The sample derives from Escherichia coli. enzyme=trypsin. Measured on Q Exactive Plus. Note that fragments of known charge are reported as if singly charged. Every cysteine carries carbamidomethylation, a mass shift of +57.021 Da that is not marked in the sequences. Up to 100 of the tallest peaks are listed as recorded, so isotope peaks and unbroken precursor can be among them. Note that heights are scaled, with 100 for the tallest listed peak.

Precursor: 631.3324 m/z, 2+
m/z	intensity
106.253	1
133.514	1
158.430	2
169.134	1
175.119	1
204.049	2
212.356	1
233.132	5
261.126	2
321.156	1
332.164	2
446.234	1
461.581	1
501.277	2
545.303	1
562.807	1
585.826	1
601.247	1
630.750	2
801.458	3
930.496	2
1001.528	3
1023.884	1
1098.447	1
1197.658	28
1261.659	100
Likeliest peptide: M(+15.99)LAEQKVEAAR - 0.90
Mods: oxidation on M1; Mass error: +0.5 ppm; Share of listed intensity explained: 74%; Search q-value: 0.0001; From protein: Chaperone protein HscA (hscA, P0A6Z2); Residues: 528-538; Protein's organism: Escherichia coli; Order not shown by the fragments: M1-L2, Q5-K6, E8-A10
Matched peaks: 175.12: y1, 233.13: a2, 261.13: b2, 332.16: b3, 446.23: y4, 501.28: y9 2+, 545.30: y5, 801.46: y7, 930.50: y8, 1001.53: y9, 1261.66: prec